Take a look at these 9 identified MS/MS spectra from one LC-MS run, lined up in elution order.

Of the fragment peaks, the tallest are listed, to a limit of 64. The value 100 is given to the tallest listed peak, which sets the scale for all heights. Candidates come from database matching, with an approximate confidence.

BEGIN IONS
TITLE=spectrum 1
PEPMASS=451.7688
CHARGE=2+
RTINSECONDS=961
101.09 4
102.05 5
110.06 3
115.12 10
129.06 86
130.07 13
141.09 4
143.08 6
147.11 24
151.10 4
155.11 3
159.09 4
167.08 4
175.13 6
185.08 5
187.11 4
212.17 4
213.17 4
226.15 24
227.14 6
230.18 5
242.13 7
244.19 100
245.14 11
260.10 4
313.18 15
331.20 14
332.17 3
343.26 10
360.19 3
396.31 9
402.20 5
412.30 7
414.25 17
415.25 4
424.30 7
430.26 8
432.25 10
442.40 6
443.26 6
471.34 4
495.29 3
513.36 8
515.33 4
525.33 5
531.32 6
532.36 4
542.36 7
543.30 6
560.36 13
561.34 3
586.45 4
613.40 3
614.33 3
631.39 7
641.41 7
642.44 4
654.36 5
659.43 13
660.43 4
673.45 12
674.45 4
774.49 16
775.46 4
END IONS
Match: KTSATAVPK (confidence 99%)
Chemical formula: C39H71N11O13; Theoretical neutral mass: 901.5233 Da; Precursor mass error: -0.3 ppm; Explained intensity: 62%; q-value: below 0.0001; Protein's organism: Mus musculus
Peak assignments: y1 (147.11); y2 (244.19); y3 (343.26); y4 (414.25); y5 (515.33); y6 (586.45); y7 (673.45); y8 (774.49); b2 (230.18); b6 (560.36); b7 (659.43); y1-H2O (129.06); y2-H2O (226.15); y4-H2O (396.31); b2-H2O (212.17); b5-H2O (471.34); b6-H2O (542.36); b7-H2O (641.41); a1 (101.09); a7 (631.39); y4 M+1 (415.25); b6 M+1 (561.34); b7 M+1 (660.43); y7 M+1 (674.45); y8 M+1 (775.46)

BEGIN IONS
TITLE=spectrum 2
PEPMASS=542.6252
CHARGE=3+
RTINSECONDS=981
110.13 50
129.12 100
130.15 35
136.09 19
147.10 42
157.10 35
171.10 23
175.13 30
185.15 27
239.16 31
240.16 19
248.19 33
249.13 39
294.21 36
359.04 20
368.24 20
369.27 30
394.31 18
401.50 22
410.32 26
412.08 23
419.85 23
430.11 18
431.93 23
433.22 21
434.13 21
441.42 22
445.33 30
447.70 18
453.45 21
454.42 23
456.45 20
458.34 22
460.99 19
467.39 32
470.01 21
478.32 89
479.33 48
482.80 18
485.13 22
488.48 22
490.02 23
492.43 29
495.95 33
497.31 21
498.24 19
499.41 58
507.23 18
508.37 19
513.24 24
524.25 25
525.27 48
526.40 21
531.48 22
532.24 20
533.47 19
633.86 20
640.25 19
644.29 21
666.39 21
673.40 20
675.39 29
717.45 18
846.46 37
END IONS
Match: NSQHKQDLTEKAVK (confidence 90%)
Chemical formula: C68H116N22O24; Theoretical neutral mass: 1624.8533 Da; Precursor mass error: +0.3 ppm; Explained intensity: 19%; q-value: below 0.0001; Protein's organism: Mus musculus
Peak assignments: y1 (147.10); y4 (445.33); y6 (675.39); b7++ (419.85); y1-H2O (129.12); b2-NH3 (185.15); b4 or b8-H2O++ (467.39); immonium H (110.13)

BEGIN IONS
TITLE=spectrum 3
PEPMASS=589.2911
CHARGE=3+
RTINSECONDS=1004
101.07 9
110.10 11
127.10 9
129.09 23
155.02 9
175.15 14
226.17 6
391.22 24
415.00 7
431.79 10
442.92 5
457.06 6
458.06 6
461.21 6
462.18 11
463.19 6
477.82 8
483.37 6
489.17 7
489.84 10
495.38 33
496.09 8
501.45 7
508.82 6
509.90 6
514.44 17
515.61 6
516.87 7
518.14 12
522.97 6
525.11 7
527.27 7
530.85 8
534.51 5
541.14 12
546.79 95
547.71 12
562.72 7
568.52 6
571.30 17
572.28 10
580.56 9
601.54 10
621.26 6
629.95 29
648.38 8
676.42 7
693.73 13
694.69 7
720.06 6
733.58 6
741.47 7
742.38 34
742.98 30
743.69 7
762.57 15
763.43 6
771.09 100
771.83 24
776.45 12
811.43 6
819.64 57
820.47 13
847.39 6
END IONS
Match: GAPGPQGPRGDKGETGER (confidence 99%)
Chemical formula: C71H116N26O27; Theoretical neutral mass: 1764.8503 Da; Precursor mass error: +0.6 ppm; Explained intensity: 53%; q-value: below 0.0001; Protein's organism: Mus musculus
Peak assignments: y1 (175.15); y4 (462.18); y6 (648.38); y7 (776.45); y11++ (601.54); y12++ (629.95); y13++ (693.73); y14++ (742.38); y14+++ (495.38); y15++ (771.09); y15+++ (514.44); y16++ (819.64); y16+++ (546.79); b2 (129.09); b3 (226.17); b11++ (496.09); a2 (101.07)

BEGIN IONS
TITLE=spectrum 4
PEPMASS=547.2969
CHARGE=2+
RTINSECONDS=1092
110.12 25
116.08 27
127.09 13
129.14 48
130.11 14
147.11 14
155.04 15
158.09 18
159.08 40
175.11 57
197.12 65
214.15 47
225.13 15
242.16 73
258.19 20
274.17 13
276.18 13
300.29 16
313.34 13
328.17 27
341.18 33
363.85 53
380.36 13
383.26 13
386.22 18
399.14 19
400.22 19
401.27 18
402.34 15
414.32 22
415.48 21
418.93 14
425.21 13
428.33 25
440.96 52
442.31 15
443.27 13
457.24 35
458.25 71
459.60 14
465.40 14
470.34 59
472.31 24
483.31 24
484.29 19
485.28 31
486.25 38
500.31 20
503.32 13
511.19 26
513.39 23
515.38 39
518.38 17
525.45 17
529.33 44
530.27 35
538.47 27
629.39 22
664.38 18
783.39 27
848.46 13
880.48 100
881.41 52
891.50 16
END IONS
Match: GRPGPPGTAGAR (confidence 99%)
Chemical formula: C45H76N18O14; Theoretical neutral mass: 1092.5788 Da; Precursor mass error: +0.4 ppm; Explained intensity: 31%; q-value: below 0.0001; Protein's organism: Mus musculus
Peak assignments: y1 (175.11); y7 (629.39); y8++ (363.85); y9 (783.39); y10 (880.48); y10++ (440.96); b2 (214.15); b5 (465.40); b10 (848.46); y1-NH3 (158.09); b2-NH3 (197.12); precursor-H2O++ (538.47); y10 M+1 (881.41)

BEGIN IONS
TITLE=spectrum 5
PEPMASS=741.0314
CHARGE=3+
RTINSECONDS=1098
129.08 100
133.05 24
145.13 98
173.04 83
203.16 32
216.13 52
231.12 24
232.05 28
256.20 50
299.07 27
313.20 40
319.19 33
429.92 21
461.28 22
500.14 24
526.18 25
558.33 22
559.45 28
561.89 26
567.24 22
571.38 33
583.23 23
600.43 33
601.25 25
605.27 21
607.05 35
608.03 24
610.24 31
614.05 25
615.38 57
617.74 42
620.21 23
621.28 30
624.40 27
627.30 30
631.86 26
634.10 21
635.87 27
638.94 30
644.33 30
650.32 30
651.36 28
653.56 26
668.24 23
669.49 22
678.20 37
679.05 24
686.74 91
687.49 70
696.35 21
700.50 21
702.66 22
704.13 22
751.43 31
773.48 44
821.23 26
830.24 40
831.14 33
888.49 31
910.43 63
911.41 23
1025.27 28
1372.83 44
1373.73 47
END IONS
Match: TATEC[+57.0215]ASKPGTTQDSAGPSKVK (confidence 99%)
Chemical formula: C90H153N27O36S; Theoretical neutral mass: 2220.0692 Da; Precursor mass error: +1.4 ppm; Explained intensity: 41%; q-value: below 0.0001; Protein's organism: Mus musculus
Peak assignments: y4 (461.28); y4++ (231.12); y5 (558.33); y6 (615.38); y8 (773.48); y9 (888.49); y11++ (559.45); y12++ (610.24); y14 (1372.83); y14++ (686.74); y17++ (830.24); y18++ (910.43); y18+++ (607.05); y19+++ (650.32); y20++ (1025.27); b2 (173.04); y1-H2O (129.08); a2 (145.13); y14 M+1 (1373.73)

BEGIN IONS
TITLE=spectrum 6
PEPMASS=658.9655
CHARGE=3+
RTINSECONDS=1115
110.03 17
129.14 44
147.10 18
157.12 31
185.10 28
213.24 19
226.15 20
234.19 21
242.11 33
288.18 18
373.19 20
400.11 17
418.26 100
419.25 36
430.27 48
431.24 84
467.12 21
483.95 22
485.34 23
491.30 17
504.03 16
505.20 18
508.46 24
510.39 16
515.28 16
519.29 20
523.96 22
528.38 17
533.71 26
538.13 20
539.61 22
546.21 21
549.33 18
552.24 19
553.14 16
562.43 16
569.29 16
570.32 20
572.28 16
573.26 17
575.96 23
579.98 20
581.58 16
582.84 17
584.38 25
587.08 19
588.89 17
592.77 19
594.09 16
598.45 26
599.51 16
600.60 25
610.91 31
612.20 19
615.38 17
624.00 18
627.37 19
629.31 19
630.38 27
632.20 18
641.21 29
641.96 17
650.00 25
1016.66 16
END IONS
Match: SPGANSNSASSPKC[+57.0215]PDPSSK (confidence 90%)
Chemical formula: C78H127N25O33S; Theoretical neutral mass: 1973.8749 Da; Precursor mass error: -0.1 ppm; Explained intensity: 25%; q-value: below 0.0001; Protein's organism: Mus musculus
Peak assignments: y1 (147.10); y2 (234.19); y4 (418.26); y6 (630.38); y9++ (508.46); b2 (185.10); b3 (242.11); y1-H2O (129.14); y5-H2O (515.28); a2 (157.12); y4 M+1 (419.25)

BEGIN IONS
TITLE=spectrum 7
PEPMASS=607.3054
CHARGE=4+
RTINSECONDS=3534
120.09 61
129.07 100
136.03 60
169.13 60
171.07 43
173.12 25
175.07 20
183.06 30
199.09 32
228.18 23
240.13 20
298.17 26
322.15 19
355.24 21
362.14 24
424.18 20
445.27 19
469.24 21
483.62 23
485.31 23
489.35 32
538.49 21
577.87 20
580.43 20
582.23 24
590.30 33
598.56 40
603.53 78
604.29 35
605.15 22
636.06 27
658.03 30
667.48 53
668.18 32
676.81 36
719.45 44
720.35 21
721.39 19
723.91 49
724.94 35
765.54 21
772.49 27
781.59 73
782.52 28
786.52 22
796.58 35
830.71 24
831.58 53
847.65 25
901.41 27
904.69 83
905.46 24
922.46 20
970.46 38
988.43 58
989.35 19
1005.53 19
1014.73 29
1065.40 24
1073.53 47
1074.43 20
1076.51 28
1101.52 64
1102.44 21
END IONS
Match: TPVTGYFVDLKEASAKDDQWR (confidence 99%)
Chemical formula: C109H164N28O35; Theoretical neutral mass: 2425.1914 Da; Precursor mass error: +0.5 ppm; Explained intensity: 43%; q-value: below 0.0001; Protein's organism: Mus musculus
Peak assignments: y1 (175.07); y3 (489.35); y5 (719.45); y8 (1005.53); y9 (1076.51); y11++ (667.48); y12++ (723.91); y13++ (781.59); y15++ (904.69); y16+++ (658.03); y17++ (1014.73); y17+++ (676.81); y18++ (1065.40); b2 (199.09); b3 (298.17); y7-NH3 (901.41); y13-H2O++ (772.49); b10-H2O++ (538.49); a2 (171.07); y10++ or y15+++ (603.53); y6 or b8-H2O (847.65); immonium F (120.09); immonium Y (136.03); y5 M+1 (720.35)

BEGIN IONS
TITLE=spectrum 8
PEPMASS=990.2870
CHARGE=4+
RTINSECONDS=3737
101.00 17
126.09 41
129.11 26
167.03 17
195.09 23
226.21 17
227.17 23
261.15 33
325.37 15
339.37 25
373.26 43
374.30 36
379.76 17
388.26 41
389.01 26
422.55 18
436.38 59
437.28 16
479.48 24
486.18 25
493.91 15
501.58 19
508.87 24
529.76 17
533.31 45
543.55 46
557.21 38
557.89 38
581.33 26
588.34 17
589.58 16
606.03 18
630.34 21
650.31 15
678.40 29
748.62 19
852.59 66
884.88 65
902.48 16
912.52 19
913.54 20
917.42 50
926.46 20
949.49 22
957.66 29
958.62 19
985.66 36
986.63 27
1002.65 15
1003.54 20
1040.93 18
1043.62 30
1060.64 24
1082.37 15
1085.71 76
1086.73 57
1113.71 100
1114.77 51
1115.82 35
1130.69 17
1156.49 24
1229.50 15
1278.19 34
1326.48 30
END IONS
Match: RKPQAPPPLQPPPPPLQPPPRTPSDDLPWGDLTLNK (confidence 90%)
Chemical formula: C182H285N49O50; Theoretical neutral mass: 3957.1265 Da; Precursor mass error: -1.9 ppm; Explained intensity: 34%; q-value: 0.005; Protein's organism: Mus musculus
Peak assignments: y2 (261.15); y3 (374.30); y5 (588.34); y9 (1043.62); y22++ (1229.50); y24++ (1326.48); y24+++ (884.88); y26+++ (949.49); b5 (581.33); b6 (678.40); b7++ (388.26); b9 (985.66); b10 (1113.71); b11++ (606.03); y18-H2O++ (1002.65); a9 (957.66); a1 or y1-H2O (129.11); b9 M+1 (986.63); b10 M+1 (1114.77)

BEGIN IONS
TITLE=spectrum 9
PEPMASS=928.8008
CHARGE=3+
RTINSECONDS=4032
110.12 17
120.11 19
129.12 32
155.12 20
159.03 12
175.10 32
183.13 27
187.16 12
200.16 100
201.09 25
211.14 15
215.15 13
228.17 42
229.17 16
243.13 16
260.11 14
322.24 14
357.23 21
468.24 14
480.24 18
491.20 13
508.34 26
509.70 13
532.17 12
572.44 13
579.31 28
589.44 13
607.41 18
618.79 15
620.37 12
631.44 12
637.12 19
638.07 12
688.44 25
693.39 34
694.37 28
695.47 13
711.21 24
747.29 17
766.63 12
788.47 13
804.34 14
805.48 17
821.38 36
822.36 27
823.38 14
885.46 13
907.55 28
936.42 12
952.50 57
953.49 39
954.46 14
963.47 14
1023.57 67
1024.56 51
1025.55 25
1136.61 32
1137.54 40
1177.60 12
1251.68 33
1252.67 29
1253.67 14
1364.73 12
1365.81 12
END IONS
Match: NLEGANQHVSKELLDLAMQNAWFR (confidence 99%)
Chemical formula: C122H190N36O37S; Theoretical neutral mass: 2783.3813 Da; Precursor mass error: -0.3 ppm; Explained intensity: 53%; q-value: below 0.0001; Protein's organism: Mus musculus
Peak assignments: y1 (175.10); y2 (322.24); y3 (508.34); y4 (579.31); y5 (693.39); y6 (821.38); y7 (952.50); y8 (1023.57); y9 (1136.61); y10 (1251.68); y11 (1364.73); b2 (228.17); b3 (357.23); b9 (963.47); b13++ (711.21); b2-NH3 (211.14); b5-NH3 (468.24); a2 (200.16); immonium H (110.12); immonium F (120.11); immonium W (159.03); y7 M+1 (953.49); y8 M+1 (1024.56); y10 M+1 (1252.67); y11 M+1 (1365.81)

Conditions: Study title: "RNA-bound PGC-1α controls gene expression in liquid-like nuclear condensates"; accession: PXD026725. The sample analysed here came from Mus musculus. Digested with trypsin. MS2 resolution: low (0.5 m/z tolerance).